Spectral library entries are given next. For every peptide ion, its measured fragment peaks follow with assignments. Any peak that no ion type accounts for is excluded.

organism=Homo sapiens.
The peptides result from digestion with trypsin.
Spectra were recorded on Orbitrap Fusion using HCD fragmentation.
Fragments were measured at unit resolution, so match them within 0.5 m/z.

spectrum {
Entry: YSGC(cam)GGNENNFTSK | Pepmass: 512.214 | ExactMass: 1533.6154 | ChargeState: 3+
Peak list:
mass_to_charge = 120.09, height = 20, id = Imm-F
mass_to_charge = 129.14, height = 41, id = y1-H2O+
mass_to_charge = 136.13, height = 100, id = Imm-Y
mass_to_charge = 147.10, height = 27, id = y1+
mass_to_charge = 234.22, height = 22, id = y2+
mass_to_charge = 251.08, height = 18, id = b2+
mass_to_charge = 335.26, height = 23, id = y3+
mass_to_charge = 468.24, height = 15, id = b4+
mass_to_charge = 482.32, height = 15, id = y4+
mass_to_charge = 596.37, height = 18, id = y5+
mass_to_charge = 651.25, height = 8, id = b12++
mass_to_charge = 710.43, height = 20, id = y6+
}
Estimated probability: 99%